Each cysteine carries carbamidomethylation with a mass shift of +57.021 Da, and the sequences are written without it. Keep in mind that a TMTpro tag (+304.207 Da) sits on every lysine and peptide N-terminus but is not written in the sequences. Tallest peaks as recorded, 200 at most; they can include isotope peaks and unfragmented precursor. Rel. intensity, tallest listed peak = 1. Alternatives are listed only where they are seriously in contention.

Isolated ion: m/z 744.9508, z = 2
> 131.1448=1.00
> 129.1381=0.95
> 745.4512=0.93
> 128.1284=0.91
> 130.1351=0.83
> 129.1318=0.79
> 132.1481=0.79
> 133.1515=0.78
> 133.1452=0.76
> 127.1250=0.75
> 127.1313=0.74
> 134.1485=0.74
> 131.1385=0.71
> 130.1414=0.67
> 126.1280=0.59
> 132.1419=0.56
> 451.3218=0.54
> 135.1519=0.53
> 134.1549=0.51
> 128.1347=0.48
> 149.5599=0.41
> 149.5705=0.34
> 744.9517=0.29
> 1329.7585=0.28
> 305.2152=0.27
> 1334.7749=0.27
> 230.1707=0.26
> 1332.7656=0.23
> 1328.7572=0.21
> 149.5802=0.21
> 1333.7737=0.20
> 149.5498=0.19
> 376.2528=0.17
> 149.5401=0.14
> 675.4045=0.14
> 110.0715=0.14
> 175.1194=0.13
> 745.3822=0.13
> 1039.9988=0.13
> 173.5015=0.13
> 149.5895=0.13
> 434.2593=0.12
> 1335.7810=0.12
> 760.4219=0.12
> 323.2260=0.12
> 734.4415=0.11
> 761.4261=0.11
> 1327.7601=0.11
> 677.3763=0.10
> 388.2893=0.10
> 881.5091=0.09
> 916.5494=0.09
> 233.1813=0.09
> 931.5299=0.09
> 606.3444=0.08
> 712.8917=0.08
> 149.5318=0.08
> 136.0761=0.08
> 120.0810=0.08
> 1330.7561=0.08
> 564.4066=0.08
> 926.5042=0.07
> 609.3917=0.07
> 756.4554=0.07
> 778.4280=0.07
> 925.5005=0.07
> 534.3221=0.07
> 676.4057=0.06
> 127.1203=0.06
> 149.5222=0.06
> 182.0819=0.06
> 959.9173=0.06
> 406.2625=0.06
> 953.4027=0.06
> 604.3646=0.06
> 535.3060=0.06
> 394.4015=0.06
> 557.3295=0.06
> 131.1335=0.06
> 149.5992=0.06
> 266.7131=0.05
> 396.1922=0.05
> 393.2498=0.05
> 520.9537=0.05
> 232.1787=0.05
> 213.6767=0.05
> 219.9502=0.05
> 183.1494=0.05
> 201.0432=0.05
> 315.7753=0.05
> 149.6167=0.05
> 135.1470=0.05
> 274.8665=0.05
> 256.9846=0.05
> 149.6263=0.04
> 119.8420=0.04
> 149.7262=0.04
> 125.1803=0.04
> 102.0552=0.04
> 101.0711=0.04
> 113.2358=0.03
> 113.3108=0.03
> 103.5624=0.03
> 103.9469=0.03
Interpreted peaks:
131.1448: reporter ion
129.1381: reporter ion
128.1284: reporter ion
130.1351: reporter ion
129.1318: reporter ion
132.1481: reporter ion
133.1515: reporter ion
133.1452: reporter ion
127.1250: reporter ion
127.1313: reporter ion
134.1485: reporter ion
131.1385: reporter ion
130.1414: reporter ion
126.1280: reporter ion
132.1419: reporter ion
451.3218: y1
135.1519: reporter ion
134.1549: reporter ion
128.1347: reporter ion
744.9517: precursor++
305.2152: intact tag
434.2593: b1
760.4219: b5-H2O
761.4261: b5-H2O isotope
677.3763: b4
606.3444: b3
120.0810: imm(F)
564.4066: y2
926.5042: b6 isotope
778.4280: b5
925.5005: b6
127.1203: reporter ion
406.2625: a1
535.3060: b2
131.1335: reporter ion
135.1470: reporter ion
102.0552: imm(E)
Best hit: ETAATFLK, firm
PTMs: only the fixed ones | Molecular formula: C56[13C]14H115N11[15N]4O19 | Share of listed intensity explained: 67% | Protein match: Nuclear protein localization protein 4 homolog (Nploc4, P60670) | Position in protein: 24-31 | Organism: Mus musculus | Residues whose order the peaks leave open: none

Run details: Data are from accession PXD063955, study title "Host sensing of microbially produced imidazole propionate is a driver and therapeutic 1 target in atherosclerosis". The sample comes from Mus musculus. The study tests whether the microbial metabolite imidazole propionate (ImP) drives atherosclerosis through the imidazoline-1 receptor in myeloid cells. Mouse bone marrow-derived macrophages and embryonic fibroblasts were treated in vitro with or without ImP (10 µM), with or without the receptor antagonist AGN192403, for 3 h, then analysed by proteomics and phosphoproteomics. The peptides result from digestion with trypsin. Instrument and fragmentation method: Orbitrap Fusion, HCD.